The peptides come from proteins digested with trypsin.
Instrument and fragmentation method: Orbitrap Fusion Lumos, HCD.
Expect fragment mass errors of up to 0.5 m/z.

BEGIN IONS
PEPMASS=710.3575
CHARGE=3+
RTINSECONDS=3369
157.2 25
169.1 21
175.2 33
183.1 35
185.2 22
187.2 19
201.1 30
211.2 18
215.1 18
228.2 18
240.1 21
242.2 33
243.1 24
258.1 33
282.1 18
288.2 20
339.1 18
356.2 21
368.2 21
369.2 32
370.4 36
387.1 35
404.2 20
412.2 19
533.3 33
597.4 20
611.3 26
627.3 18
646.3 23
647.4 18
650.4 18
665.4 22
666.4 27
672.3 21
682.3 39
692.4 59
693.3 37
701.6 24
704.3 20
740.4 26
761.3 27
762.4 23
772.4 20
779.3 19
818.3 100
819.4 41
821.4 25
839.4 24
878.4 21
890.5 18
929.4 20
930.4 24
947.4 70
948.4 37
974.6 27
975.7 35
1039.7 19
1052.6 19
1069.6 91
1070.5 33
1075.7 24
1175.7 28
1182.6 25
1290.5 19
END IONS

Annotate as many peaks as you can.
242.2 b2, 404.2 y3, 533.3 y4, 646.3 y5, 704.3 precursor-H2O³⁺, 740.4 b6, 761.3 y6, 818.3 y7, 819.4 y7 13C, 821.4 b7-H2O, 839.4 b7, 929.4 y8-H2O, 930.4 y8-NH3, 947.4 y8, 948.4 y8 13C, 1069.6 b9, 1070.5 b9 13C, 1182.6 b10, 1290.5 y11

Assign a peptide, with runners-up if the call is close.
IKLEQQVDDLEGS(+27.99)LEQEK
Conf.: 0.90
Other contenders: nothing close